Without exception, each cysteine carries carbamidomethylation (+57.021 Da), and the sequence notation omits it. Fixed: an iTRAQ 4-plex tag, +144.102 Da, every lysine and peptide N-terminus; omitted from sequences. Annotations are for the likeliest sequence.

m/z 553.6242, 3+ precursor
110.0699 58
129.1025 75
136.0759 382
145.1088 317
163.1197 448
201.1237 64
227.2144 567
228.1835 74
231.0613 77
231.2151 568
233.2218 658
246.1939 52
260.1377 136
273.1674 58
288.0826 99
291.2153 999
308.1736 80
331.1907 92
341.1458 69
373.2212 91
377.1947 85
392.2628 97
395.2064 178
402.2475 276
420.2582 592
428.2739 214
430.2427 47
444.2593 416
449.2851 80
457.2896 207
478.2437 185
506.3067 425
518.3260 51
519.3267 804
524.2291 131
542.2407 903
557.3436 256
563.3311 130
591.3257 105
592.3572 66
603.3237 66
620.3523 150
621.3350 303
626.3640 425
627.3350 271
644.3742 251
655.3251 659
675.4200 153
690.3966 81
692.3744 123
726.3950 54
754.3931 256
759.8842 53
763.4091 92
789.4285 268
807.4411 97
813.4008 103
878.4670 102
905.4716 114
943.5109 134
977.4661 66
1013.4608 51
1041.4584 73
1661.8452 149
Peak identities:
- 291.2153: y1 +K
- 420.2582: y2 +E
- 519.3267: y3 +V
- 675.4200: y5 +GV
- 905.4716: y7 +N[Deamidated]D
- 308.1736: b1 +Y
- 395.2064: b2 +S
- 542.2407: b3 +M[Oxidation]
- 655.3251: b4 +L
- 754.3931: b5 +V
- 402.2475: y2-18
- 377.1947: b2-18
- 478.2437: b3-64
- 524.2291: b3-18
- 591.3257: b4-64
- 690.3966: b5-64
- 977.4661: b8-64
- 726.3950: a5
- 288.0826: int N[Deamidated]DG
- 136.0759: immonium Y
- 145.1088: whole tag
Shortlist:
1. YSM[Oxidation]LVN[Deamidated]DGVVEK (0.95)
Chemical formula: C67[13C]6H119N15[15N]2O24S
Mass error: +1.9 ppm
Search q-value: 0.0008
Observed mass: 1657.851 Da
Residues the ladder does not order: N6-D7, G8-V9

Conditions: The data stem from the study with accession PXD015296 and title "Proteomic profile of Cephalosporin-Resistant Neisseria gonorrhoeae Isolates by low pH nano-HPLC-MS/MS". Taxonomy: Neisseria gonorrhoeae. Conditions of this sample: material: cells; medium: GC agar; time: 20 h growth; extract: whole-cell lysate, tryptic peptides; itraq channels: reference strain ATCC 49226 (114) and three cephalosporin-resistant clinical isolates (115, 116, 117). The proteins had been digested by trypsin. For these measurements the instrument was Q Exactive.